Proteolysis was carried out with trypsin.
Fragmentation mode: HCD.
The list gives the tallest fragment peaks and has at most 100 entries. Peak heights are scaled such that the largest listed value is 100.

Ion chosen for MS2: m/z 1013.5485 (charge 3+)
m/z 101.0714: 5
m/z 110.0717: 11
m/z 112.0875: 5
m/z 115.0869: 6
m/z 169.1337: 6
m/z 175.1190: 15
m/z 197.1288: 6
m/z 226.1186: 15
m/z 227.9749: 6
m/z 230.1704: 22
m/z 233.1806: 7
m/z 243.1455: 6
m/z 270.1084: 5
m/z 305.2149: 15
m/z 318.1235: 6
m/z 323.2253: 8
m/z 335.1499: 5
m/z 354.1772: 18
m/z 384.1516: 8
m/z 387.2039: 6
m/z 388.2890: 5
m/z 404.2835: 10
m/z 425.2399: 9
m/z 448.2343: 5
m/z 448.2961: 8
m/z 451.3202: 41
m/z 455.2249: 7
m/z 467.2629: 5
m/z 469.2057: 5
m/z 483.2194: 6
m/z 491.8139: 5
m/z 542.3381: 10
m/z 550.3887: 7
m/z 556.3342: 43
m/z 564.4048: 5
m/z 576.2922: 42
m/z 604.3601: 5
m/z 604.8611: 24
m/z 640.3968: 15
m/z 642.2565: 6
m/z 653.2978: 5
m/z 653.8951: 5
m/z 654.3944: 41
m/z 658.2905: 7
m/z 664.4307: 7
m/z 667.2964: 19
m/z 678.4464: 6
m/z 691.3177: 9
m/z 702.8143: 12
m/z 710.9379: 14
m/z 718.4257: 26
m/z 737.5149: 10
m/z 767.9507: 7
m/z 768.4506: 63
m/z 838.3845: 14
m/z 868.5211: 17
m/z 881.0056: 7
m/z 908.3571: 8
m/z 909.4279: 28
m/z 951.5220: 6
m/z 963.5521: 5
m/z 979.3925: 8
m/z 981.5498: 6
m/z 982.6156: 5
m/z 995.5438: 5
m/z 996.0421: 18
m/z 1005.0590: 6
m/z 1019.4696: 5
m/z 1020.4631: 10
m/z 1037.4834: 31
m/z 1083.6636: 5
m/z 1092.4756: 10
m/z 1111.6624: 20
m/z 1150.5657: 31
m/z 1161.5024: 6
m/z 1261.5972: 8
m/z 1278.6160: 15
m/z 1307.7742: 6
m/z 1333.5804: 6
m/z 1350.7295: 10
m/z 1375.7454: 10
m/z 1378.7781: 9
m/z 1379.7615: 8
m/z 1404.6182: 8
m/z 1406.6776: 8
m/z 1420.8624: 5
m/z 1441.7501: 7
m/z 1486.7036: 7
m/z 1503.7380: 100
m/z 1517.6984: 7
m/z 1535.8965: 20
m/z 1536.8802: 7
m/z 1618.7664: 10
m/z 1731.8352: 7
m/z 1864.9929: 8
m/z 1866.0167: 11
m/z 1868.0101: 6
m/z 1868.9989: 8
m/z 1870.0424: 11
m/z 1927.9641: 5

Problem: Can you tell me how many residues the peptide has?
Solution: Number of residues: 21.

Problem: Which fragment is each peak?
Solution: 175.1190 = y1 +R, 335.1499 = y2 +C[+57.0215], 448.2343 = y3 +L, 576.2922 = y4 +Q, 691.3177 = y5 +D, 838.3845 = y6 +F, 909.4279 = y7 +A, 1037.4834 = y8 +Q, 1150.5657 = y9 +I, 1278.6160 = y10 +Q, 1406.6776 = y11 +Q, 1503.7380 = y12 +P, 1618.7664 = y13 +D, 1731.8352 = y14 +L, 1927.9641 = y16 +PV, 737.5149 = b1 +[+304.2071]-K[+304.2071], 448.2961 = b3^2+ +GT, 982.6156 = b4 +S, 491.8139 = b4^2+, 1111.6624 = b5 +E, 556.3342 = b5^2+, 604.8611 = b6^2+ +P, 1307.7742 = b7 +V, 654.3944 = b7^2+, 1420.8624 = b8 +L, 710.9379 = b8^2+, 1535.8965 = b9 +D, 768.4506 = b9^2+, 881.0056 = b11^2+ +PQ, 318.1235 = y2-17, 1019.4696 = y8-18, 1020.4631 = y8-17, 1261.5972 = y10-17, 1486.7036 = y12-17, 1083.6636 = a5, 169.1337 = int(PV-28), 197.1288 = int(PV), 226.1186 = int(PQ), 354.1772 = int(PQQ), 425.2399 = int(PVLD), 467.2629 = int(PQQI), 469.2057 = int(DPQQ), 101.0714 = immonium Q, 112.0875 = immonium R-17, 305.2149 = intact tag

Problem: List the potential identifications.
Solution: [+304.2071]-K[+304.2071]GTSEPVLDPQQIQAFDQLC[+57.0215]R (99%)

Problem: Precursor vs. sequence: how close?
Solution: That is an error of +2.8 ppm, since the calculated m/z is 1013.5457.

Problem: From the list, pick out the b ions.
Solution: b1, b3, b4, b5, b6, b7, b8, b9 and b11.